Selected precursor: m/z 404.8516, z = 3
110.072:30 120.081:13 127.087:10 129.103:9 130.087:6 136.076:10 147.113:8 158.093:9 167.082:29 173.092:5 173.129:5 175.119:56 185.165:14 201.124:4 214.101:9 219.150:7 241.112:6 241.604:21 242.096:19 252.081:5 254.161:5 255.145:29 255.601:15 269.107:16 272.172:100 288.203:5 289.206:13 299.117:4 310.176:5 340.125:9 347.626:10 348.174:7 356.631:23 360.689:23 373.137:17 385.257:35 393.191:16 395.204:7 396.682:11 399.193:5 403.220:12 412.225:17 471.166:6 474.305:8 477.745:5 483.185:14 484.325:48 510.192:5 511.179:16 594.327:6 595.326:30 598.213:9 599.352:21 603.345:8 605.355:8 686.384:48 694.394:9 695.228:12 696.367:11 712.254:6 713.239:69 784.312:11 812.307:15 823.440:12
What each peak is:
175.119  y1 +R
272.172  y2 +P
385.257  y3 +L
484.325  y4 +V
599.352  y5 +D
686.384  y6 +S
823.440  y7 +H
412.225  y7++
477.745  y8++ +M
158.093  y1-NH3
254.161  y2-H2O
255.145  y2-NH3
403.220  y7-H2O++
241.112  MH-CO internal
269.107  MH internal
340.125  HSD internal
471.166  MHSD internal
110.072  imm H
Top hit: (pyro)-QM(ox)MHSDVLPR (60%); or (pyro)-QMM(ox)HSDVLPR (30%)
These differ only in where the modification sits.
Precursor neutral mass: 1211.533 Da

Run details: The sample was taken from Moorella thermoacetica ATCC 39073. Proteomics of the Moorella thermoacetica-CdS photosynthetic biohybrid system, aiming to clarify electron transport, CO2 fixation and energy production. Sample conditions: strain: ATCC 39073. The enzyme used for digestion was trypsin. The spectra come from Orbitrap Fusion Lumos, and fragmentation was by HCD.